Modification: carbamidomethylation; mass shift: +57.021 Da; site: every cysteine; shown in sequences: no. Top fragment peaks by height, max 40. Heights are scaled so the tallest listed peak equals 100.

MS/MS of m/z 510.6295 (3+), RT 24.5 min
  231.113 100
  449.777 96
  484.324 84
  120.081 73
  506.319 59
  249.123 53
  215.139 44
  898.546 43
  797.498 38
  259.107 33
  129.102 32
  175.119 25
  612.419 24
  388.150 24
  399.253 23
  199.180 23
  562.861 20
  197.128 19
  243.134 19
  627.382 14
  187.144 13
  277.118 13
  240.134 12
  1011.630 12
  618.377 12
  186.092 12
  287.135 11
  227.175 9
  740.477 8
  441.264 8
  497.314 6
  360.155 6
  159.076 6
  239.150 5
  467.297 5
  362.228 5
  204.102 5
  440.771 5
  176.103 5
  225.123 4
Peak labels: y1 +R at 175.119 | y4 +PLV at 484.324 | y5 +K at 612.419 | y6 +Q at 740.477 | y7 +G at 797.498 | y7^2 at 399.253 | y8 +T at 898.546 | y8^2 at 449.777 | y9 +I at 1011.630 | y9^2 at 506.319 | y10^2 +I at 562.861 | y11^2 +E at 627.382 | b2 +EF at 277.118 | y4-NH3 at 467.297 | y6-NH3^2 at 362.228 | y8-H2O^2 at 440.771 | y8-NH3^2 at 441.264 | y9-H2O^2 at 497.314 | y11-H2O^2 at 618.377 | b2-H2O at 259.107 | b3-H2O at 388.150 | a2 at 249.123 | int TG at 159.076 | int IT-CO at 187.144 | int IT-H2O at 197.128 | int II-CO at 199.180 | int IT at 215.139 | int EI-H2O at 225.123 | int II at 227.175 | int EI at 243.134 | int TGQ at 287.135 | imm(F) at 120.081
Suggested sequence: EFEIITGQKPLVR
ID confidence: almost certain
Theoretical neutral mass: 1528.8613 Da
Mass error: +3.5 ppm
Share of listed intensity explained: 83%
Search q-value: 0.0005
Taxon: Coprothermobacter proteolyticus
Neutral mass: 1528.867 Da

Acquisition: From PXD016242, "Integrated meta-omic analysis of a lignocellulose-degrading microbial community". Sample details: organism: SEM1b microbial consortium (Ruminiclostridium thermocellum, Coprothermobacter proteolyticus, Methanothermobacter thermautotrophicus and others); material: cells from culture; medium: spruce cellulose medium; time: 13 h. Digestion: trypsin. Data were collected with HCD fragmentation on Q Exactive.